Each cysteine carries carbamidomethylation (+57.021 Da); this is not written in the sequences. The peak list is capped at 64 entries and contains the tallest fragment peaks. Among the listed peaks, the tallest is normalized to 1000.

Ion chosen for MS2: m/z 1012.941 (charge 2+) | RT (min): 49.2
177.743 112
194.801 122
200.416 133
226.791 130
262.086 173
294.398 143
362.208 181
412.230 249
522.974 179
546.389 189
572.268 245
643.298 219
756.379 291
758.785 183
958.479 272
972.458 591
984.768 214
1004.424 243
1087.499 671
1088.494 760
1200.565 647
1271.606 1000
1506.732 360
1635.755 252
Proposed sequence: TCEESFALDSELACHQK, probability 0.99
Molecular formula: C83H129N23O32S2; Bond coverage: 9 of 16; Source protein: Zinc finger protein 597 (ZNF597, Q96LX8); Position in protein: 373-389; Protein's organism: Homo sapiens; Precursor neutral mass: 2023.867 Da; Order not shown by the fragments: T1-C2, E3-F6, S10-E11, H15-K17
Assignments: 412.230 [y3 +HQK]; 572.268 [y4 +C]; 643.298 [y5 +A]; 756.379 [y6 +L]; 972.458 [y8 +SE]; 1087.499 [y9 +D]; 1200.565 [y10 +L]; 1271.606 [y11 +A]; 262.086 [b2 +TC]; 1004.424 [parent-NH3++]; 1088.494 [y9 isotope]

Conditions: This one is from Homo sapiens. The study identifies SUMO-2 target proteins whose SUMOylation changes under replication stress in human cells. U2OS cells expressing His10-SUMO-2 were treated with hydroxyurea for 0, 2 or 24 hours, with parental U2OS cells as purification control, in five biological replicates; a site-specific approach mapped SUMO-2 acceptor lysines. The enzyme used for digestion was trypsin. MS/MS fragmentation: HCD.